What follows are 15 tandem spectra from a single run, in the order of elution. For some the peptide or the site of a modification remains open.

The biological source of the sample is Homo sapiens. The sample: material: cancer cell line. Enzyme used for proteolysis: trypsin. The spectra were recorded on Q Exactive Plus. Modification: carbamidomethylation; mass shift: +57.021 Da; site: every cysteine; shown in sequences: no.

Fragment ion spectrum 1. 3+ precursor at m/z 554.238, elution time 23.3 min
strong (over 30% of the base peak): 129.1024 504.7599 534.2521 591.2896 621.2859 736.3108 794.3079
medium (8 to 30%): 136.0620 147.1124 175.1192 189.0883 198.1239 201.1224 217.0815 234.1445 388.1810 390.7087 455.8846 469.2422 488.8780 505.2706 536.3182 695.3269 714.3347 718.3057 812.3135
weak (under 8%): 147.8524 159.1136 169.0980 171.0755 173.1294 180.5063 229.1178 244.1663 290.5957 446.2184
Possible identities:
* KSS[Phospho]PSTGSLDSGNESK - 50%
* KS[Phospho]SPSTGSLDSGNESK - 15%
* KSSPS[Phospho]TGSLDSGNESK - 15%
* KSSPST[Phospho]GSLDSGNESK - 5%
Same sequence; the site is what is uncertain.
Taxon: Homo sapiens | Precursor neutral mass: 1659.692 Da
Marked peaks, assuming the first:
y1+: 147.11
y2+: 234.14
y5+: 534.25
y6+: 621.29
y7+: 736.31
b8+: 812.31
y1-H2O+: 129.10
y7-H2O+: 718.31
b2-H2O+: 198.12
b5-H3PO4+: 469.24
b8-H3PO4+: 714.33
b8-H2O+: 794.31
int ST-H2O: 171.08
int SL-CO: 173.13
int ST: 189.09
int SL: 201.12
int ES: 217.08
int LD: 229.12

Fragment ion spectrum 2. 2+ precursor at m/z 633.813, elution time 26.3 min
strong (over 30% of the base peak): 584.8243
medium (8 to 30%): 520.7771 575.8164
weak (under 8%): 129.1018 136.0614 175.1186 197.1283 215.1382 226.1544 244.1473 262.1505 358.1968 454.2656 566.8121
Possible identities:
* KPIDS[Phospho]LRDSR - 90%
* KPIDSLRDS[Phospho]R - 5%
Same sequence; the site is what is uncertain.
Monoisotopic mass: 1265.6129 Da | Taxon: Homo sapiens | Precursor neutral mass: 1265.611 Da | Order taken from the database: K1-P2, I3-D4, S5-D8
Marked peaks, assuming the first:
y1+: 175.12
y2+: 262.15
b2+: 226.15
b4+: 454.27
y6-H3PO4++: 358.20
y9-H3PO4++: 520.78
parent-H3PO4++: 584.82

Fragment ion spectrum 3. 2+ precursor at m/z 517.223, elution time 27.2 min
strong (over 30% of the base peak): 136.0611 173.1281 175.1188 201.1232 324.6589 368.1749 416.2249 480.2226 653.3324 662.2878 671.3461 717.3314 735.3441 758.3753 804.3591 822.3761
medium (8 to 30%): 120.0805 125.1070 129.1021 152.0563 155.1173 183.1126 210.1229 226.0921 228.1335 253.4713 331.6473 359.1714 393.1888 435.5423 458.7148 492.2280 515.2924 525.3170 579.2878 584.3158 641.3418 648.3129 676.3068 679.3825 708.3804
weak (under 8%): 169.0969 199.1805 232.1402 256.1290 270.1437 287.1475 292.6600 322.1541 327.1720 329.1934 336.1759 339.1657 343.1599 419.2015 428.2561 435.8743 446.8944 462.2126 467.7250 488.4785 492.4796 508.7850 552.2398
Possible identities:
* LSSS[Phospho]VSAM[Oxidation]R - 95%
Monoisotopic mass: 1032.4311 Da | Taxon: Homo sapiens | Precursor neutral mass: 1032.431 Da | Order taken from the database: L1-S2, S3-S4
Marked peaks:
y1+: 175.12
y2+: 322.15
y3+: 393.19
y4+: 480.22
y5+: 579.29
b2+: 201.12
y3-CH4SO+: 329.19
y4-CH4SO+: 416.22
y4-H2O+: 462.21
y5-CH4SO+: 515.29
y6-H3PO4+: 648.31
y6-H3PO4++: 324.66
y7-H3PO4+: 735.34
y7-H3PO4++: 368.17
y8-H3PO4+: 822.38
b2-H2O+: 183.11
b3-H2O+: 270.14
a2+: 173.13

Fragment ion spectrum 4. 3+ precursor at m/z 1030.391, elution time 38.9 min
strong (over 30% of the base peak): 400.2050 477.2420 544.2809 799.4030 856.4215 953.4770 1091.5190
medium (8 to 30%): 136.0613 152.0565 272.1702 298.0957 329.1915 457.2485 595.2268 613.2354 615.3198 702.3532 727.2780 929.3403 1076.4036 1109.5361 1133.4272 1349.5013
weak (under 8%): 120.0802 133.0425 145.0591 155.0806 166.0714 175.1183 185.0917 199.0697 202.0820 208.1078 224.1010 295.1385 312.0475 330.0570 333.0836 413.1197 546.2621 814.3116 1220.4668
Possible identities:
* HCDSINSDFGSESGGCGDSS[Phospho]PGPSASQGPR - 65%
* HCDSINSDFGSESGGCGDS[Phospho]SPGPSASQGPR - 30%
Same sequence; the site is what is uncertain.
Taxon: Homo sapiens | Precursor neutral mass: 3088.151 Da
Marked peaks, assuming the first:
y1+: 175.12
y2+: 272.17
y3+: 329.19
y4+: 457.25
y5+: 544.28
y6+: 615.32
y7+: 702.35
y8+: 799.40
y8++: 400.21
y9+: 856.42
y10+: 953.48
y10++: 477.24
b2+: 298.10
b3+: 413.12
b5+: 613.24
b6+: 727.28
b7+: 814.31
b8+: 929.34
b9+: 1076.40
b10+: 1133.43
b11+: 1220.47
b12+: 1349.50
y12-H3PO4+: 1109.54
b5-H2O+: 595.23
int GS: 145.06
int PG: 155.08
int PS: 185.09
int NS: 202.08
int CGD: 333.08
imm. F: 120.08
imm. C(cam): 133.04

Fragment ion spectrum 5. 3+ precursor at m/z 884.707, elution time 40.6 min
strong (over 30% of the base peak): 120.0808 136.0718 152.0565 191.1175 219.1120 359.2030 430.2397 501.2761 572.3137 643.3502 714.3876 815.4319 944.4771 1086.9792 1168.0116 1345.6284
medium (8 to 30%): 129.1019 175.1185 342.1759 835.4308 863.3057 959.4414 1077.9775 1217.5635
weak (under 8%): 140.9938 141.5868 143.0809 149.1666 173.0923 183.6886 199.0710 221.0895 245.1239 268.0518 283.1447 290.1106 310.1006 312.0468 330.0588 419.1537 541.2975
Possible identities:
* AFYGS[Phospho]EEDEAKGAGSEETAAAAAPSR - 95%
Monoisotopic mass: 2651.1024 Da | Taxon: Homo sapiens | Precursor neutral mass: 2651.099 Da | Order taken from the database: A1-F2, Y3-E6, E7-K11, G12-A13, G14-E16, P24-S25
Marked peaks:
y1+: 175.12
y3+: 359.20
y4+: 430.24
y5+: 501.28
y6+: 572.31
y7+: 643.35
y8+: 714.39
y9+: 815.43
y10+: 944.48
y13+: 1217.56
y15+: 1345.63
y20++: 959.44
b2+: 219.11
y2-NH3+: 245.12
y3-NH3+: 342.18
y23-H3PO4++: 1086.98
a2+: 191.12
int AA: 143.08
int TA: 173.09
int YG: 221.09
imm. F: 120.08

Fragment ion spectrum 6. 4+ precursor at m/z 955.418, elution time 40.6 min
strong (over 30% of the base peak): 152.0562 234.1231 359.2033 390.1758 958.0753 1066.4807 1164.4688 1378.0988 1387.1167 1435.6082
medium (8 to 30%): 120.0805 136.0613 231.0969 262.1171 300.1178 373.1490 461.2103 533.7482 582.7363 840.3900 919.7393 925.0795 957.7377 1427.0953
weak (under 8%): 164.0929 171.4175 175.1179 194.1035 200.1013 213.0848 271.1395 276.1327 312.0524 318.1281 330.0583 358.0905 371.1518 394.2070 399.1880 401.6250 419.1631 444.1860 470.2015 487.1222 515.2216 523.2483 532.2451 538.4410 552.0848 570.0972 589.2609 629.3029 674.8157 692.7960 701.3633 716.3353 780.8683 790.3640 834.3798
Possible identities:
* NFQAATESVPNSGNIHNGSLEQTEEPETSSHS[Phospho]PSR - 60%
* NFQAATESVPNSGNIHNGSLEQTEEPETS[Phospho]SHSPSR - 15%
* NFQAATESVPNSGNIHNGSLEQTEEPETSS[Phospho]HSPSR - 15%
Same sequence; the site is what is uncertain.
Taxon: Homo sapiens | Precursor neutral mass: 3817.643 Da
Marked peaks, assuming the first:
y1+: 175.12
y3+: 359.20
y7++: 419.16
y10+: 1164.47
y10++: 582.74
y26+++: 957.74
b2+: 262.12
b3+: 390.18
b4+: 461.21
b5+: 532.25
b16++: 834.38
y8-H3PO4+: 840.39
y10-H3PO4+: 1066.48
y10-H3PO4++: 533.75
y26-H3PO4++: 1387.12
y26-H2O++: 1427.10
b3-NH3+: 373.15
b4-NH3+: 444.19
b5-NH3+: 515.22
a2+: 234.12
int QA: 200.10
int TE-H2O: 213.08
int TE: 231.10
int QAA: 271.14
int FQ: 276.13
int TES-H2O: 300.12
int TES: 318.13
imm. F: 120.08

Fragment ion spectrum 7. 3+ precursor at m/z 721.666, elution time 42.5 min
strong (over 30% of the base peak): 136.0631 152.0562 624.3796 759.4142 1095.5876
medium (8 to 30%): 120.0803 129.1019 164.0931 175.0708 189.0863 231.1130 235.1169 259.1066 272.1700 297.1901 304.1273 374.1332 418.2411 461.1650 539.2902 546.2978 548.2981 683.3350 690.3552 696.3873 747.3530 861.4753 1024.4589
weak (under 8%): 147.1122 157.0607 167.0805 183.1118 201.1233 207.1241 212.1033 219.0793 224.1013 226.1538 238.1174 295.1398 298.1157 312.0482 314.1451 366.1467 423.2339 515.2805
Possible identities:
* [Gln->pyro-Glu]-QFDSSGS[Phospho]PAKPHTTLQVSGR - 85%
Monoisotopic mass: 2161.9794 Da | Taxon: Homo sapiens | Precursor neutral mass: 2161.976 Da | Order taken from the database: Q1-F2, S5-S7, P8-K10, P11-H12, T13-L15, V17-R20
Marked peaks:
y4+: 418.24
y5+: 546.30
y8+: 861.48
y10+: 1095.59
y10++: 548.30
y13++: 696.39
b2+: 259.11
b3+: 374.13
b4+: 461.17
y10-H2O++: 539.29
y15-H3PO4++: 759.41
a2+: 231.11
int SS-H2O: 157.06
int SS: 175.07
int PH-CO: 207.12
int KP: 226.15
int PH: 235.12
int PAK: 297.19
imm. F: 120.08

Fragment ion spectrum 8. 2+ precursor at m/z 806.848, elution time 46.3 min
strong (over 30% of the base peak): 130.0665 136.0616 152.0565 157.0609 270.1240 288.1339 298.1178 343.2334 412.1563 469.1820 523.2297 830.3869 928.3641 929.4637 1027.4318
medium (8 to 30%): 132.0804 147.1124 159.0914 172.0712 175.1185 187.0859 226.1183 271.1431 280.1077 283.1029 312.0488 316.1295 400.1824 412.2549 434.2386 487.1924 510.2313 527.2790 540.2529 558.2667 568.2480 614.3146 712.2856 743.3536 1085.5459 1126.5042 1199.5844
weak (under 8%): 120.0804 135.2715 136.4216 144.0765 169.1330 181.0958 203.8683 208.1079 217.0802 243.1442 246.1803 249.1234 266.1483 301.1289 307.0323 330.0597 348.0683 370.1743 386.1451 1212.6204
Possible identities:
* EWNGVVSESDS[Phospho]PVK - 99%
Monoisotopic mass: 1611.6818 Da | Taxon: Homo sapiens | Precursor neutral mass: 1611.681 Da | Order taken from the database: E1-W2, N3-G4, S7-E8, S9-D10
Marked peaks:
y1+: 147.11
y2+: 246.18
y3+: 343.23
y4+: 510.23
y6+: 712.29
y8+: 928.36
y9+: 1027.43
y10+: 1126.50
b2+: 316.13
b4+: 487.19
y4-H3PO4+: 412.25
y5-H3PO4+: 527.28
y6-H3PO4+: 614.31
y7-H3PO4+: 743.35
y8-H3PO4+: 830.39
y9-H3PO4+: 929.46
y11-H3PO4+: 1085.55
y12-H3PO4+: 1199.58
b2-H2O+: 298.12
b3-H2O+: 412.16
b4-H2O+: 469.18
b5-H2O+: 568.25
a2+: 288.13
int NG-CO: 144.08
int NG: 172.07
int SE: 217.08
int WN: 301.13
imm. W: 159.09

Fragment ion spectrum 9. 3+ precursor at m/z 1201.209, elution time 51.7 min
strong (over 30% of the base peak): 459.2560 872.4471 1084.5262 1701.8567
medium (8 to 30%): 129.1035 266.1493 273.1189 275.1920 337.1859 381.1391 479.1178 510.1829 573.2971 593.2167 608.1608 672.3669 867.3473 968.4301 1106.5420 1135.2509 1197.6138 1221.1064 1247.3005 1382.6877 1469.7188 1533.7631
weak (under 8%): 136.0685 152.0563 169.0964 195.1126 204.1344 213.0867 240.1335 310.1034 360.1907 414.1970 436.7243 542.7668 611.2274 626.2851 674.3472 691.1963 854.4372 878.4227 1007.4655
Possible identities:
* YTLENKEEGS[Phospho]LSDTEADAVSGQLPDPTTNPSAGK - 35%
* YTLENKEEGSLS[Phospho]DTEADAVSGQLPDPTTNPSAGK - 35%
* YTLENKEEGSLSDT[Phospho]EADAVSGQLPDPTTNPSAGK - 20%
Same sequence; the site is what is uncertain.
Taxon: Homo sapiens | Precursor neutral mass: 3600.605 Da
Marked peaks, assuming the first:
y2+: 204.13
y5+: 459.26
y6+: 573.30
y7+: 674.35
y9+: 872.45
y9++: 436.72
y11+: 1084.53
y11++: 542.77
y12+: 1197.61
y14+: 1382.69
y15+: 1469.72
b7+: 878.42
b8+: 1007.47
y1-H2O+: 129.10
y9-H2O+: 854.44
b3-H2O+: 360.19
b18-H3PO4++: 968.43
int PD: 213.09
int SGQ: 273.12
int PTTN: 414.20

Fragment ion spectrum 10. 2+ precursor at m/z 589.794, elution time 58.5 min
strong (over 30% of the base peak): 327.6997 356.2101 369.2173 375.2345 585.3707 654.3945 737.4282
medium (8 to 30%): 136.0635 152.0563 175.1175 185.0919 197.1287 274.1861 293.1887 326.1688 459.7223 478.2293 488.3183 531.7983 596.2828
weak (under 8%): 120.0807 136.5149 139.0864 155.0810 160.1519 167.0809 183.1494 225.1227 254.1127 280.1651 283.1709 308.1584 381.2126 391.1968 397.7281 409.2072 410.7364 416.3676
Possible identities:
* [Gln->pyro-Glu]-QITTS[Phospho]PITVR - 99%
Monoisotopic mass: 1177.5744 Da | Taxon: Homo sapiens | Precursor neutral mass: 1177.573 Da | Order taken from the database: Q1-I2, T4-S5
Marked peaks:
y1+: 175.12
y2+: 274.19
y3+: 375.23
y4+: 488.32
y5+: 585.37
y5++: 293.19
b2+: 225.12
b3+: 326.17
y6-H3PO4+: 654.39
y6-H3PO4++: 327.70
b3-H2O+: 308.16
b4-H2O+: 409.21
a2+: 197.13

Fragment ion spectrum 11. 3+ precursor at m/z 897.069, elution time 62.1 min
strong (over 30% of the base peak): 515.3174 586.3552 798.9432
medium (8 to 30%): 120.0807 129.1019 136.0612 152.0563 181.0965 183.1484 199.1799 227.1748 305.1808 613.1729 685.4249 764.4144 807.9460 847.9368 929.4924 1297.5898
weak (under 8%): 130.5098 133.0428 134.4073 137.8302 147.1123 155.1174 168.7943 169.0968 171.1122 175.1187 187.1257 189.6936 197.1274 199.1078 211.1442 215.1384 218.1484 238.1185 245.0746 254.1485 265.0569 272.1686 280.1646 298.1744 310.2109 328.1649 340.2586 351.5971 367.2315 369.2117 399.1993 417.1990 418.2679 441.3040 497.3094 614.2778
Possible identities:
* LILTDSGSAPTFCS[Phospho]DDEDVAPLSAK - 40%
* LILTDSGS[Phospho]APTFCSDDEDVAPLSAK - 25%
* LILTDS[Phospho]GSAPTFCSDDEDVAPLSAK - 15%
* LILTDSGSAPT[Phospho]FCSDDEDVAPLSAK - 10%
Same sequence; the site is what is uncertain.
Taxon: Homo sapiens | Precursor neutral mass: 2688.185 Da
Marked peaks, assuming the first:
y1+: 147.11
y2+: 218.15
y3+: 305.18
y4+: 418.27
y5+: 515.32
y6+: 586.36
y7+: 685.42
y9+: 929.49
b2+: 227.17
b3+: 340.26
b4+: 441.30
y1-H2O+: 129.10
y5-H2O+: 497.31
a2+: 199.18
int AP: 169.10
int VA: 171.11
int PT-H2O: 181.10
int PL-CO: 183.15
int LT-H2O: 197.13
int PT: 199.11
int PL: 211.14
int LT: 215.14
int DE: 245.07
int PLS-H2O: 280.16
int PLS: 298.17
int APLS: 369.21
int LTDS: 417.20
imm. F: 120.08
imm. C(cam): 133.04

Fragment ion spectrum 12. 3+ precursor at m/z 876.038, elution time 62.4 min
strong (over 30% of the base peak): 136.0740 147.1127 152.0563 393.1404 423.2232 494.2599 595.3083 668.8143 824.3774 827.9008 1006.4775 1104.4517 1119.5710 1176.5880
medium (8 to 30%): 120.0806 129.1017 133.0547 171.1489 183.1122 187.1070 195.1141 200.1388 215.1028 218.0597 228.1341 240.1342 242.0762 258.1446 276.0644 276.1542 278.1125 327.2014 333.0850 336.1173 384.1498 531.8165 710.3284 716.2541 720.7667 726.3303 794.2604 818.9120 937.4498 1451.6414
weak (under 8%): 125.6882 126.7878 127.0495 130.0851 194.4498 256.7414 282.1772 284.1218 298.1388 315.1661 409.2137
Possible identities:
* GDYNDSVQVVDCGLS[Phospho]LNDTAFEK - 99%
Monoisotopic mass: 2625.0942 Da | Taxon: Homo sapiens | Precursor neutral mass: 2625.092 Da | Order taken from the database: G1-Y3, N4-L14
Marked peaks:
y1+: 147.11
y2+: 276.15
y3+: 423.22
y4+: 494.26
y5+: 595.31
y6+: 710.33
y7+: 824.38
y8+: 937.45
y9+: 1104.45
b3+: 336.12
y1-H2O+: 129.10
y1-NH3+: 130.09
y2-H2O+: 258.14
y9-H3PO4+: 1006.48
y10-H3PO4+: 1119.57
y11-H3PO4+: 1176.59
y12-H3PO4++: 668.81
y13-H3PO4+: 1451.64
y13-H3PO4++: 726.33
int SV: 187.11
int VQ-CO: 200.14
int VD: 215.10
int CG: 218.06
int VQ: 228.13
int DC: 276.06
int YN: 278.11
int SVQ: 315.17
int VQV: 327.20
int DCG: 333.09
int DYN: 393.14
imm. F: 120.08
imm. Y: 136.07

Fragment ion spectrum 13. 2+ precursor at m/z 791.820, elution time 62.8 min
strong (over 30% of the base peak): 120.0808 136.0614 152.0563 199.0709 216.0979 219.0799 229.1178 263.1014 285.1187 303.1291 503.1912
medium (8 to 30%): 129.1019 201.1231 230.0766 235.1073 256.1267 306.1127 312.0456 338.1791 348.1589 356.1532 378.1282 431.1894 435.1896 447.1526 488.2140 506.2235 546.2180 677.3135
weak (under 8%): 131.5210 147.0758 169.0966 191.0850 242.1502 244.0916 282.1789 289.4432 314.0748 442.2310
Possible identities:
* IDFDSVSSIM[Oxidation]ASS[Phospho]Q - 90%
Monoisotopic mass: 1581.6270 Da | Taxon: Homo sapiens | Precursor neutral mass: 1581.625 Da | Order taken from the database: I1-D2, F3-V6, S7-S12
Marked peaks:
y1+: 147.08
y2+: 314.07
b2+: 229.12
b6+: 677.31
y2-H3PO4+: 216.10
y3-H3PO4+: 303.13
a2+: 201.12
int M[Oxidation]AS: 306.11
int SIM[Oxidation]: 348.16
int DFD: 378.13
int SSIM[Oxidation]: 435.19
imm. F: 120.08

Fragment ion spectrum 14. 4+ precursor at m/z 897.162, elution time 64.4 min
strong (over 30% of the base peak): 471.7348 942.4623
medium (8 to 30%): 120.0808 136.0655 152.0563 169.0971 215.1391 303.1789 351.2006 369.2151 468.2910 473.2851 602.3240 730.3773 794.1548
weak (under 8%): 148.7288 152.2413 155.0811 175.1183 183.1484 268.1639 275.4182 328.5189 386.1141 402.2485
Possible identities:
* GPS[Phospho]PLVTMTPAVPAVTPVDEESSDGEPDQEAVQR - 35%
* GPSPLVTMT[Phospho]PAVPAVTPVDEESSDGEPDQEAVQR - 10%
* GPSPLVTMTPAVPAVT[Phospho]PVDEESSDGEPDQEAVQR - 5%
Same sequence; the site is what is uncertain.
Precursor neutral mass: 3584.619 Da
Marked peaks, assuming the first:
y1+: 175.12
y2+: 303.18
y3+: 402.25
y4+: 473.29
y5+: 602.32
y6+: 730.38
y8+: 942.46
y8++: 471.73
b2+: 155.08
int PA: 169.10
int PAV: 268.16
int TPAV: 369.22

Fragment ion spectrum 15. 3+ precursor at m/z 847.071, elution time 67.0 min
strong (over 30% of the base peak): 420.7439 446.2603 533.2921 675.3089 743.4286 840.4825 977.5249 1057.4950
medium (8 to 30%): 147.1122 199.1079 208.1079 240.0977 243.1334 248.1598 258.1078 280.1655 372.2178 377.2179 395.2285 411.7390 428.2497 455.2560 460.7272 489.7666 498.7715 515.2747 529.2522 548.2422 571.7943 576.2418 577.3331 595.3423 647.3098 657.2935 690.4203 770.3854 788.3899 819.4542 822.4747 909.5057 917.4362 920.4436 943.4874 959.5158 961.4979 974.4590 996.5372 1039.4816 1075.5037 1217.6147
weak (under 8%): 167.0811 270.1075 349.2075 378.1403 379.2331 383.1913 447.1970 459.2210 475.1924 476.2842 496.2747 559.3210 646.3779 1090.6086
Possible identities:
* TPS[Phospho]PLVLEGTIEQSS[Phospho]PPLSPTTK - 85%
* T[Phospho]PSPLVLEGTIEQSS[Phospho]PPLSPTTK - 10%
Same sequence; the site is what is uncertain.
Monoisotopic mass: 2538.1907 Da | Taxon: Homo sapiens | Precursor neutral mass: 2538.191 Da | Order taken from the database: T1-P2, S3-L5, I11-S15
Marked peaks, assuming the first:
y1+: 147.11
y2+: 248.16
y3+: 349.21
y4+: 446.26
y5+: 533.29
y6+: 646.38
y7+: 743.43
y7++: 372.22
y8+: 840.48
y8++: 420.74
b2+: 199.11
b5+: 576.24
b6+: 675.31
b7+: 788.39
b8+: 917.44
b9+: 974.46
b10+: 1075.50
y4-H2O+: 428.25
y8-H2O+: 822.47
y8-H2O++: 411.74
y9-H3PO4+: 909.51
y9-H3PO4++: 455.26
y10-H3PO4+: 996.54
y10-H3PO4++: 498.77
b6-H3PO4+: 577.33
b6-H2O+: 657.29
b7-H3PO4+: 690.42
b7-H2O+: 770.39
b8-H3PO4+: 819.45
b10-H3PO4+: 977.52
b10-H2O+: 1057.50
b11-H3PO4+: 1090.61
int EQ-H2O: 240.10
int LE: 243.13
int EQ: 258.11
int S[Phospho]PL: 378.14
int PPLS: 395.23
int PS[Phospho]PL: 475.19
int PLSPT: 496.27